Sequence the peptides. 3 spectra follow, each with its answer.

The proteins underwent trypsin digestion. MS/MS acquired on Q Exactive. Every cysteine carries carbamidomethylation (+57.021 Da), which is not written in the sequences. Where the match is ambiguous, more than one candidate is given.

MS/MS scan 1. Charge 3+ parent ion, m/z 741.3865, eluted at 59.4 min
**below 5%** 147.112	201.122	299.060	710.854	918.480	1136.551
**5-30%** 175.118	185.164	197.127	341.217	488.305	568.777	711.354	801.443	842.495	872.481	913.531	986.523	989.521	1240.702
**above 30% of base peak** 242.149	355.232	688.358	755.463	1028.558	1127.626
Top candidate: LFRPFDAAAM(+15.99)VNALPSTVER selected as M+1
How sure: good
Bond coverage: 8 of 19
Labelled peaks: 688.358 = y6 | 986.523 = y9 | 175.118 = y1 | 989.521 = b9 | 872.481 = y8 | 801.443 = y7 | 568.777 = b10++ | 711.354 = b13++ M+1 | 918.480 = b8 | 710.854 = b13++ | 1136.551 = b10

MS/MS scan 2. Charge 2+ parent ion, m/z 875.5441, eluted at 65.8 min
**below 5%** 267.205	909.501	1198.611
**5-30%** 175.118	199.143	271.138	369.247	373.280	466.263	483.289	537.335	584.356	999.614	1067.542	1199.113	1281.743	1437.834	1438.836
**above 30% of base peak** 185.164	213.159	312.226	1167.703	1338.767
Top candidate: VLVVGNPANTNALILLK selected as M+1
How sure: good
Bond coverage: 7 of 16
Labelled peaks: 213.159 = b2 | 1167.703 = y11 | 312.226 = b3 | 1338.767 = y13 | 185.164 = a2 | 271.138 = internal-VGN | 584.356 = y11++ | 373.280 = y3 | 1438.836 = y14 M+1 | 1281.743 = y12 | 999.614 = y9 | 1437.834 = y14 | 369.247 = internal-LVVG | 199.143 = internal-VV

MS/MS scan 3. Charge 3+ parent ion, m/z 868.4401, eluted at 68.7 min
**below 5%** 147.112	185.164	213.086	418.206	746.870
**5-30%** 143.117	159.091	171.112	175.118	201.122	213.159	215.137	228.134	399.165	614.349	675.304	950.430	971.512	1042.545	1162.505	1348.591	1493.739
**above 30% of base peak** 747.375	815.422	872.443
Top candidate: GAAAFQEFQPDWIVAVGGGSPIDAAK selected as M+1
How sure: good
Bond coverage: 11 of 25
Labelled peaks: 872.443 = y10 | 815.422 = y9 | 159.091 = Imm-W | 950.430 = b9 | 971.512 = y11 | 1348.591 = b12 | 614.349 = y6 | 201.122 = y2-NH3 | 1042.545 = y12 | 675.304 = b7 | 399.165 = internal-PDW | 171.112 = internal-VA | 228.134 = internal-AVG | 213.159 = internal-IV | 1162.505 = b11 | 143.117 = internal-VA-CO | 185.164 = internal-IV-CO | 213.086 = internal-PD | 147.112 = y1 | 418.206 = b5